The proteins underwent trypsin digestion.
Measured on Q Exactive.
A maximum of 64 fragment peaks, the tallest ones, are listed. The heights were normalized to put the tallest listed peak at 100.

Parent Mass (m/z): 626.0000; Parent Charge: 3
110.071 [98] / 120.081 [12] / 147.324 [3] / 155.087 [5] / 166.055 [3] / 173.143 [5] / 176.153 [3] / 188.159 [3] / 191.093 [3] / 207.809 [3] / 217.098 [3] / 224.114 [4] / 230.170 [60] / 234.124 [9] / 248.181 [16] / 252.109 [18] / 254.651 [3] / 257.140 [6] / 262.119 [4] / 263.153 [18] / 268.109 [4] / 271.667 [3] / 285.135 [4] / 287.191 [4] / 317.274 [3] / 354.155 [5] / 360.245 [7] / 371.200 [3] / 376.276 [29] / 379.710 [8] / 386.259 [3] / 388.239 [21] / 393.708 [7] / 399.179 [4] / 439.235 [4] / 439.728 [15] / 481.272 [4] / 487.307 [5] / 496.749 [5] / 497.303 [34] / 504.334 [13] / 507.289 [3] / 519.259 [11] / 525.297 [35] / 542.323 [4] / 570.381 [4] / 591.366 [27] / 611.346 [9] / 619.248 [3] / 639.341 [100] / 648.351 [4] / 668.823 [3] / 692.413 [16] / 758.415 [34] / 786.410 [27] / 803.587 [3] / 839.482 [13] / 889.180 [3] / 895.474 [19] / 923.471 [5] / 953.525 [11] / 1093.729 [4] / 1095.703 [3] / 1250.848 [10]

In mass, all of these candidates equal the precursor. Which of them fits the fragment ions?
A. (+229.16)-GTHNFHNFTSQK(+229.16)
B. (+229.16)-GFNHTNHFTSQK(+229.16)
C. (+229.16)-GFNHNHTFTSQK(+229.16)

A
How many b and y ions does each candidate match? 15 for A, 9 for B and 7 for C.

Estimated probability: 0.99
Peak annotations: 110.071 = Imm-H, 120.081 = Imm-F, 224.114 = int HN-CO, 230.170 = whole tag, 234.124 = int NF-CO, 252.109 = int HN, 257.140 = int FH-CO, 262.119 = int NF, 263.153 = b3++, 285.135 = int FH, 287.191 = b1, 360.245 = a2, 376.276 = y1, 388.239 = b2, 393.708 = b5++, 399.179 = int HNF, 487.307 = y2-NH3, 497.303 = a3, 504.334 = y2, 507.289 = b3-H2O, 519.259 = b7++, 525.297 = b3, 591.366 = y3, 611.346 = a4, 639.341 = b4, 692.413 = y4, 758.415 = a5, 786.410 = b5, 839.482 = y5, 895.474 = a6, 923.471 = b6, 953.525 = y6